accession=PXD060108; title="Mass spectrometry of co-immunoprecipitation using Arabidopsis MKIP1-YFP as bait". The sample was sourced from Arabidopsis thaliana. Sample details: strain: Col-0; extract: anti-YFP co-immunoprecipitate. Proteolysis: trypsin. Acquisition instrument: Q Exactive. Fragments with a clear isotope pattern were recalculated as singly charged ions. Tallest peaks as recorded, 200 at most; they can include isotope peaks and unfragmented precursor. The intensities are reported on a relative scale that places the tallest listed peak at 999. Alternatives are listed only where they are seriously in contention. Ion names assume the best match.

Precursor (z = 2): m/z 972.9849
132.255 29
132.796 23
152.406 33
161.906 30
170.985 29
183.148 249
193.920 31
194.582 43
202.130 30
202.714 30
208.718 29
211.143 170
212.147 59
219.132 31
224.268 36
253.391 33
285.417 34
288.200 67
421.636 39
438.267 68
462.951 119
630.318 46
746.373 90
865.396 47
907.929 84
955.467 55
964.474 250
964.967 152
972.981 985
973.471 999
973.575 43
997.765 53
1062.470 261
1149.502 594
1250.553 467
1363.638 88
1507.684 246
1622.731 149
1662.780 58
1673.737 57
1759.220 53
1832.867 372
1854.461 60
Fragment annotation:
y2 +LR	288.200
y6	746.373
y10	1062.470
y11 +S	1149.502
y12 +T	1250.553
y13 +L	1363.638
y15 +GS	1507.684
b2 +LP	211.143
b4 +LN	438.267
y18-NH3²⁺	907.929
a2	183.148
precursor²⁺	972.981
b2 iso1	212.147
Peptide candidates:
1) LPLNGSLTSGSGDQNSELR: 90%
Monoisotopic mass: 1943.9548 Da | Backbone bonds with an ion: 8 of 18 | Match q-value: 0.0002 | Observed mass: 1943.955 Da | Order not shown by the fragments: L1-P2, L3-N4, G5-S6, G10-D13, Q14-E17, L18-R19